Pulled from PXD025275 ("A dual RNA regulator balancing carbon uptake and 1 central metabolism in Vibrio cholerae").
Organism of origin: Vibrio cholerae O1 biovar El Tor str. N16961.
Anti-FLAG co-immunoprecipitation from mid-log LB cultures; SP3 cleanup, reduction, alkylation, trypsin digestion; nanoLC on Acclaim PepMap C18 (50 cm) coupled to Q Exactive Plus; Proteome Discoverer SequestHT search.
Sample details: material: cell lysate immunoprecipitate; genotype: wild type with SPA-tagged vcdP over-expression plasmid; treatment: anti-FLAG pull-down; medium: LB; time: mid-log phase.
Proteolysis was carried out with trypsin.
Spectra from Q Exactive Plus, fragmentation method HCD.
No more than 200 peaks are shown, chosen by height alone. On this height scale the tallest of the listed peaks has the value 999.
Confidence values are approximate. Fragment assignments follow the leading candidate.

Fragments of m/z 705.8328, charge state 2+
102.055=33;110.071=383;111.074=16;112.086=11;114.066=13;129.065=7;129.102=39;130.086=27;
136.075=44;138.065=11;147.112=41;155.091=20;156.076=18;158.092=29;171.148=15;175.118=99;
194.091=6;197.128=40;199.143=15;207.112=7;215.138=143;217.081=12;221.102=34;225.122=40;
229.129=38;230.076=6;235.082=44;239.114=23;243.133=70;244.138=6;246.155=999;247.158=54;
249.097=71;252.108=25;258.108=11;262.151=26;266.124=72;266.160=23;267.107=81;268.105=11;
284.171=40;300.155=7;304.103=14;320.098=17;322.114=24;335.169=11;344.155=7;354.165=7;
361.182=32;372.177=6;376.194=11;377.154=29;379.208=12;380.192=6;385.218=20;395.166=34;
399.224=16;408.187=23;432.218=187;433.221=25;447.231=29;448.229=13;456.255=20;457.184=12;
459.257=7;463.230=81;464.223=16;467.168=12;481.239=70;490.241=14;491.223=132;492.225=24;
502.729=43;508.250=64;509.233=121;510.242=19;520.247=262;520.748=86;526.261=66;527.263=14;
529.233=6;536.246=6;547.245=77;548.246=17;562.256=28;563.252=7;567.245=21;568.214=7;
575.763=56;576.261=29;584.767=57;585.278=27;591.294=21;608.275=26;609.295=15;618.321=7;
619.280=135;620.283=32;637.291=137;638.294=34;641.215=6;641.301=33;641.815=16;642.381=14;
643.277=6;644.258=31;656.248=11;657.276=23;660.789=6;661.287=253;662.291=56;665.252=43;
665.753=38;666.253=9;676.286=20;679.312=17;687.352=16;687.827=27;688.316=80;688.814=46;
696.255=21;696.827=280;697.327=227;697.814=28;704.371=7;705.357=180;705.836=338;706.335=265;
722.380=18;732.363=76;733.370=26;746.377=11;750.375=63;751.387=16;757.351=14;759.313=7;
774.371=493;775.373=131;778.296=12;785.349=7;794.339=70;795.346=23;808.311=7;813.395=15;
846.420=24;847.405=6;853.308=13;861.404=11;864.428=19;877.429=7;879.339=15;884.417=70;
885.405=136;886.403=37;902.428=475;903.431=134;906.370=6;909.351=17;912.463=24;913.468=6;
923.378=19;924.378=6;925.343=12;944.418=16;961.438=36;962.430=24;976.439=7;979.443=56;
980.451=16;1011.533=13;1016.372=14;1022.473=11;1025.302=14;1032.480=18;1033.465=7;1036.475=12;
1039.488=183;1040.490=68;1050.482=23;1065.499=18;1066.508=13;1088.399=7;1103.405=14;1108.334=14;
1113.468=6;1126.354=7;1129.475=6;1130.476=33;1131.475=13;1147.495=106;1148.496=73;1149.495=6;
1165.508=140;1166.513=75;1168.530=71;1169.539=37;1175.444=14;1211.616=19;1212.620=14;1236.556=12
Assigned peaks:
- y1 +R, 175.118
- y2 +A, 246.155
- y3 +D, 361.182
- y4 +A, 432.218
- y5 +D, 547.245
- y6 +N, 661.287
- y7 +L, 774.371
- y8 +Q, 902.428
- y9 +H, 1039.488
- y9^2, 520.247
- y10 +E, 1168.530
- y10^2, 584.767
- b2 +EL, 243.133
- b3 +E, 372.177
- b4 +H, 509.233
- b5 +Q, 637.291
- b6 +L, 750.375
- b8 +ND, 979.443
- b9 +A, 1050.482
- b10 +D, 1165.508
- y1-17, 158.092
- y2-17, 229.129
- y3-17, 344.155
- y5-18, 529.233
- y6-18, 643.277
- y6-17, 644.258
- y7-17, 757.351
- y8-18, 884.417
- y8-17, 885.405
- y10-18^2, 575.763
- b2-18, 225.122
- b3-18, 354.165
- b4-18, 491.223
- b5-18, 619.280
- b6-18, 732.363
- b8-18, 961.438
- b9-18, 1032.480
- b10-18, 1147.495
- a1, 102.055
- a2, 215.138
- a4, 481.239
- a5, 609.295
- a6, 722.380
- parent-18^2, 696.827
- ND internal, 230.076
- EH-28 internal, 239.114
- EH-18 internal, 249.097
- ADA internal, 258.108
- HQ internal, 266.124
- EH internal, 267.107
- EHQ-18 internal, 377.154
- HQL internal, 379.208
- LEH internal, 380.192
- EHQ internal, 395.166
- LEHQ internal, 508.250
- Imm-H, 110.071
- Imm-R-17, 112.086
- Imm-H+i, 111.074
- b2+i, 244.138
- y2+i, 247.158
- y4+i, 433.221
- b4-18+i, 492.225
- y9^2+i, 520.748
- y5+i, 548.246
- y10-18^2+i, 576.261
- b5-18+i, 620.283
- b5+i, 638.294
- y6+i, 662.291
- parent-18^2+i, 697.327
- b6-18+i, 733.370
- y7+i, 775.373
- y8-17+i, 886.403
- y8+i, 903.431
- b8+i, 980.451
- y9+i, 1040.490
- b10-18+i, 1148.496
- b10-18+2i, 1149.495
- b10+i, 1166.513
- y10+i, 1169.539
Likeliest peptide: ELEHQLNDADAR (secure)
Mods: none; Calculated monoisotopic mass: 1409.6535 Da; Error: -1.8 ppm; Matched intensity: 70%; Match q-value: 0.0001; From protein: Long-chain-fatty-acid--CoA ligase (VC_1985, Q9KQL3); Neutral mass: 1409.651 Da; Order not fixed by the main ion series: E1-L2